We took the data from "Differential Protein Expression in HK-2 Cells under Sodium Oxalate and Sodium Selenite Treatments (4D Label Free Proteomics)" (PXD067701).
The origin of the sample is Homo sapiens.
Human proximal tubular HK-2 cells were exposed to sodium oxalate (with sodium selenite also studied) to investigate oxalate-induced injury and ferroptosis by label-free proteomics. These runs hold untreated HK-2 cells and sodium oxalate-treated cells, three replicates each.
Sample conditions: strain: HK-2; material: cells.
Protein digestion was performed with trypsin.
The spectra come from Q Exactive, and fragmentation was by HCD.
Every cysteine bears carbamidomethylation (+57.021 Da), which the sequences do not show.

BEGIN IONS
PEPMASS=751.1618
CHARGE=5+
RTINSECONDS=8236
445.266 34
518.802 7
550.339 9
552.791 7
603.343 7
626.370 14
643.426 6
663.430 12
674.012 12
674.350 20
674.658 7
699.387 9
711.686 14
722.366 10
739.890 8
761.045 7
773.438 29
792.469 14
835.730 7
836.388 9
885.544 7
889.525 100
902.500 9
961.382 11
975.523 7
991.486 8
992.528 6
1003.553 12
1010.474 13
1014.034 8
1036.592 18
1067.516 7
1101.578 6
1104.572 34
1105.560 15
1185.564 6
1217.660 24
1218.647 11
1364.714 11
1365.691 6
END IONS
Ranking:
1. GLPWSCSVEDVQNFLSDCTIHDGAAGVHFIYTR - 0.60
2. something else - 0.40
Precursor neutral mass: 3750.773 Da
Matched peaks: y5 699.387; y19+++ 711.686; y13++ 722.366; y8-NH3 975.523; y8 992.528; y18++ 1010.474